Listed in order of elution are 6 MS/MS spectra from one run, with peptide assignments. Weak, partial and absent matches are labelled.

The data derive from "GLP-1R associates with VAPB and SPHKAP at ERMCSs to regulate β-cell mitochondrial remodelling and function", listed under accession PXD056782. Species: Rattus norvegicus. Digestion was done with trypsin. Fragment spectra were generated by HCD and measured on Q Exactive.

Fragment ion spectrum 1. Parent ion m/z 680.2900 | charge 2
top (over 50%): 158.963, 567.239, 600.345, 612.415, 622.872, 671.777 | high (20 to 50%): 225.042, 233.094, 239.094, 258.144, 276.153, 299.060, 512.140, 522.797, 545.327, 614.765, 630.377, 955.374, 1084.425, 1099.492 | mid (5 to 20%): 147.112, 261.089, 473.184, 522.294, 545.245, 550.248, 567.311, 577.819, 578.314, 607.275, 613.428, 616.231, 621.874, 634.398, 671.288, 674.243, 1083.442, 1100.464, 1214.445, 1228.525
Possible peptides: {"MENDESVKEEK and a sodium ion in place of a proton (+21.982 Da), position not fixed by the fragments": "high, 90%"}
Precursor neutral mass: 1358.565 Da
Labelled peaks:
671.777: precursor-NH3^2
1099.492: y9
614.765: y10^2
233.094: a2
1084.425: b9
955.374: b8
512.140: b4
276.153: y2
258.144: y2-H2O
147.112: y1
261.089: b2
671.288: precursor-H2O^2
550.248: y9^2
1228.525: y10

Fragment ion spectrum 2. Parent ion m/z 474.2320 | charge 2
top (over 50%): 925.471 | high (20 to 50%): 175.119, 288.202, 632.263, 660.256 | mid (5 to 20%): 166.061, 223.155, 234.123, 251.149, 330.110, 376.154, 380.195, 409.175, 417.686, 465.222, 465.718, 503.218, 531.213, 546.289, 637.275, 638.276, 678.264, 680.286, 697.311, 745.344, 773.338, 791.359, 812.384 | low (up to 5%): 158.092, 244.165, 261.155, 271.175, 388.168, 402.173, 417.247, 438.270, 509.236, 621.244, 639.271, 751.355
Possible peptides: {"LHEEELR, carrying a sodium ion in place of a proton (+21.982 Da) at an undetermined site": "moderate, 70%", "IHEEEIR + a sodium ion in place of a proton (+21.982 Da) (site open)": "very low, 20%"}
Precursor neutral mass: 946.449 Da
Labelled peaks, assuming the first:
288.202: y2
175.119: y1
660.256: b5
632.263: a5
417.686: y6^2
251.149: b2
546.289: y4
465.222: precursor-H2O^2
465.718: precursor-NH3^2
745.344: a6
409.175: y6-NH3^2
531.213: b4
223.155: a2
773.338: b6
680.286: y5-NH3
503.218: a4
697.311: y5
417.247: y3
402.173: b3
271.175: y2-NH3
158.092: y1-NH3

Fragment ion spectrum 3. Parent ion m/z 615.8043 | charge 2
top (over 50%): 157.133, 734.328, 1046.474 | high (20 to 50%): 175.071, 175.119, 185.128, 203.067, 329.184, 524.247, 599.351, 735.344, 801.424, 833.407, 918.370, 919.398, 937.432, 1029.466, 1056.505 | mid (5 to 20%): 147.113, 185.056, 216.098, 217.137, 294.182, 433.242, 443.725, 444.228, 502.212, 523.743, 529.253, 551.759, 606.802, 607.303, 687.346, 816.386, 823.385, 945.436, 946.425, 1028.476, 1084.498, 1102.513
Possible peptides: {"AITEEEKNFK, carrying a sodium ion in place of a proton (+21.982 Da) at an undetermined site": "high, 90%"}
Precursor neutral mass: 1229.594 Da
Labelled peaks:
1046.474: y8
157.133: a2
185.128: b2
1029.466: y8-NH3
1056.505: a9
937.432: b8
816.386: y6
1028.476: y8-H2O
523.743: y8^2
607.303: precursor-H2O^2+i
606.802: precursor-H2O^2
687.346: y5
147.113: y1
945.436: y7
294.182: y2
823.385: b7
1084.498: b9

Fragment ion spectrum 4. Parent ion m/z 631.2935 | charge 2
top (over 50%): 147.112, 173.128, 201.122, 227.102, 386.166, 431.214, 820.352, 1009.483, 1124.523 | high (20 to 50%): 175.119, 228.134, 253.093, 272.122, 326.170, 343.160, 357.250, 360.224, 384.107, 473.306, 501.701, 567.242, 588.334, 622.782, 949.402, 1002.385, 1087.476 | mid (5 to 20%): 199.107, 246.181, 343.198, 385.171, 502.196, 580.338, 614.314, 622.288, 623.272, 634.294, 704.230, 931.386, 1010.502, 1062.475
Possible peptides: {"HDNAEDALNLK with a sodium ion in place of a proton (+21.982 Da) (unlocalised)": "high, 90%"}
Protein: Leucine-rich PPR motif-containing protein, mitochondrial (Lrpprc, Q5SGE0)
Location: 723-733
Precursor neutral mass: 1260.572 Da
Labelled peaks:
147.112: y1
1124.523: y10
1009.483: y9
253.093: b2
501.701: b9^2
1002.385: b9
622.782: precursor-NH3^2
622.288: precursor-H2O^2
704.230: b6

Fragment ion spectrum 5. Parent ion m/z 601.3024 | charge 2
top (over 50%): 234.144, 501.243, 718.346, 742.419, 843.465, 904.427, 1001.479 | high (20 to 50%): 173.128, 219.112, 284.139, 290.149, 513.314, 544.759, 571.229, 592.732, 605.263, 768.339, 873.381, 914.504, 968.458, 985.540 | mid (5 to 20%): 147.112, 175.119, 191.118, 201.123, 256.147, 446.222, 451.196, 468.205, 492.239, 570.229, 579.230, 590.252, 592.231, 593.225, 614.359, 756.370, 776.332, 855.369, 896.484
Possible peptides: {"LSPWIHPDSK with a sodium ion in place of a proton (+21.982 Da); the site is not settled": "high, 90%"}
Precursor neutral mass: 1200.590 Da
Labelled peaks:
501.243: y8^2
1001.479: y8
904.427: y7
234.144: y2
718.346: y6
968.458: b8
173.128: a2
284.139: PW internal
768.339: PWIHPD[+21.9819] internal
544.759: y9^2
605.263: y5
201.123: b2
468.205: y4
492.239: y8-H2O^2
147.112: y1

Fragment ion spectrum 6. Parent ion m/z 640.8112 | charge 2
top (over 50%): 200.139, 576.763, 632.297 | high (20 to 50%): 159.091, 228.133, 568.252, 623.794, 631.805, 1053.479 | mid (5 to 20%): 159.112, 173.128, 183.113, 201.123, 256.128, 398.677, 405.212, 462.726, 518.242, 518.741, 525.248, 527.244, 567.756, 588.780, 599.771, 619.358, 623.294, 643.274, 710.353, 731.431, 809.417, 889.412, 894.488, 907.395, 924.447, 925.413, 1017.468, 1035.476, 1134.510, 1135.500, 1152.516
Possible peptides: no confident match
Precursor neutral mass: 1279.608 Da